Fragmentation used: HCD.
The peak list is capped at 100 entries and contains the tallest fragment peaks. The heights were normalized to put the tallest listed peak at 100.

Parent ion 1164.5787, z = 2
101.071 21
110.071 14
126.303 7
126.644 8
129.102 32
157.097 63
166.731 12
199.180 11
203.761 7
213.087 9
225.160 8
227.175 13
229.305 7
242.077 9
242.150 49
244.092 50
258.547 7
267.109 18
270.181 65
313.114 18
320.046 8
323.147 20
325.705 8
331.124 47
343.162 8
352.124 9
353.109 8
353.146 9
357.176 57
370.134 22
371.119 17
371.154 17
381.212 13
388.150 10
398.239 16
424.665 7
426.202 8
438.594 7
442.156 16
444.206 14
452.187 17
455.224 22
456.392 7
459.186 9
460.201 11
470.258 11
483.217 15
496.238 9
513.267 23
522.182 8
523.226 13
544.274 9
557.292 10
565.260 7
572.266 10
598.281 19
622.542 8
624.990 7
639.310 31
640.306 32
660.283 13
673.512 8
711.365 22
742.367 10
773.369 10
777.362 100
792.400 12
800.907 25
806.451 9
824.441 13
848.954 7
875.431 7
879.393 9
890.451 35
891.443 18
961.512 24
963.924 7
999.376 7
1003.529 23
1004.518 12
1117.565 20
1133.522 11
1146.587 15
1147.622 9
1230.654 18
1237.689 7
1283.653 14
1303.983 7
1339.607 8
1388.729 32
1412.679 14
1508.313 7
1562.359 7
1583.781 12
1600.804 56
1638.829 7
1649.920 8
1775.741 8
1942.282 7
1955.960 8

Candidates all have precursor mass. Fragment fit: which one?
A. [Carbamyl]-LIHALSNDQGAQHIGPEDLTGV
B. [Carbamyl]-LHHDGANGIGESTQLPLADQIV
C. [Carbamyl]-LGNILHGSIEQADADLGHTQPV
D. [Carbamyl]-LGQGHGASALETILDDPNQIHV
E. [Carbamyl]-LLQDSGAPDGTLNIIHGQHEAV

[Carbamyl]-LLQDSGAPDGTLNIIHGQHEAV, labeled E. Totals of matched b and y ions: 3 for A, 1 for B, 1 for C, 1 for D and 14 for E.

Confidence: near certain
Peaks accounted for: [(101.071, "immonium Q"), (110.071, "immonium H"), (129.102, "a(1)+"), (157.097, "b(1)+"), (270.181, "b(2)+"), (313.114, "internal QDS-H2O"), (323.147, "internal HGQ"), (331.124, "internal QDS"), (357.176, "internal LQD"), (371.154, "internal PDGT"), (381.212, "b(3)-NH3+"), (398.239, "b(3)+"), (444.206, "internal LQDS"), (452.187, "internal GQHE"), (455.224, "y(4)+"), (460.201, "internal HGQH"), (496.238, "b(4)-NH3+"), (513.267, "b(4)+"), (598.281, "internal PDGTLN"), (639.310, "b(6)-H2O+"), (640.306, "y(6)+"), (777.362, "y(7)+"), (792.400, "y(15)-NH3++"), (800.907, "y(15)++"), (890.451, "y(8)+"), (1003.529, "y(9)+"), (1117.565, "y(10)+"), (1230.654, "y(11)+"), (1388.729, "y(13)+"), (1583.781, "y(15)-NH3+"), (1600.804, "y(15)+")]